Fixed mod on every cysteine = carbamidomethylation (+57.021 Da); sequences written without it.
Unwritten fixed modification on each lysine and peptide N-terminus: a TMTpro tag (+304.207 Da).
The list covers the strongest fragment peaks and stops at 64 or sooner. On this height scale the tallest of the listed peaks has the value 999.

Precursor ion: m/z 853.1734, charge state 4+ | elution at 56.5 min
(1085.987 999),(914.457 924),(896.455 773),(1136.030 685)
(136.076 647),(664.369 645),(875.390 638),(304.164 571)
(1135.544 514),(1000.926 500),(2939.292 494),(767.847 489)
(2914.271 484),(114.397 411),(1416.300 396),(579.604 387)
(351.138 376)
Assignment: IMDYSLLVGIHDVDRAEQEEMEVEER (60%)
Explained peaks: 136.076 [imm Y], 304.164 [y2], 664.369 [b3], 767.847 [y12++], 896.455 [b5-H2O], 914.457 [b5], 1000.926 [y16++], 1085.987 [y18++]

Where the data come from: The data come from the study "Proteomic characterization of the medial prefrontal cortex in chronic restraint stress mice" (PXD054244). The analysed material came from Mus musculus. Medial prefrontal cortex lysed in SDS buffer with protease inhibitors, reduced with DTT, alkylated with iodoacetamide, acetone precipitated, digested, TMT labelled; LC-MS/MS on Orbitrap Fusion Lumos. Experimental condition: material: medial prefrontal cortex. Cleavage enzyme: trypsin. Which instrument? Orbitrap Fusion Lumos.